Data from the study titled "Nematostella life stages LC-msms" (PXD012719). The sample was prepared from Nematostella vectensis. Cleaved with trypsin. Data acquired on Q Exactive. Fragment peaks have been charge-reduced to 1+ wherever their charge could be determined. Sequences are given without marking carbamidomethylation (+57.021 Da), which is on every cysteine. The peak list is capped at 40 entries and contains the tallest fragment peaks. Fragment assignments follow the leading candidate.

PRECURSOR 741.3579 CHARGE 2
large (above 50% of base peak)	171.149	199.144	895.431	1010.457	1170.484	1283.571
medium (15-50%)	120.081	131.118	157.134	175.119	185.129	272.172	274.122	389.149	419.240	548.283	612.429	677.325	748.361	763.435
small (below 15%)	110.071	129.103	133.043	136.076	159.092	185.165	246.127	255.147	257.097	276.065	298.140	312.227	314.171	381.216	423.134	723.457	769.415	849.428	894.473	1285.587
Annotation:
* 175.119 = y1 +R
* 272.172 = y2 +P
* 419.240 = y3 +F
* 548.283 = y4 +E
* 677.325 = y5 +E
* 748.361 = y6 +A
* 895.431 = y7 +F
* 1010.457 = y8 +D
* 1170.484 = y9 +C
* 1283.571 = y10 +L
* 199.144 = b2 +VV
* 312.227 = b3 +L
* 255.147 = y2-NH3
* 171.149 = a2
* 246.127 = internal LC-CO
* 274.122 = internal LC
* 276.065 = internal CD
* 389.149 = internal LCD
* 423.134 = internal CDF
* 120.081 = immonium F
* 133.043 = immonium C(cam)
Interpretation: VVLCDFAEEFPR
Assignment confidence: possible, 50%
Also possible: VVICDFAEEFPR, possible, 50%
These differ only by I and L, which have the same mass.
Neutral mass: 1480.701 Da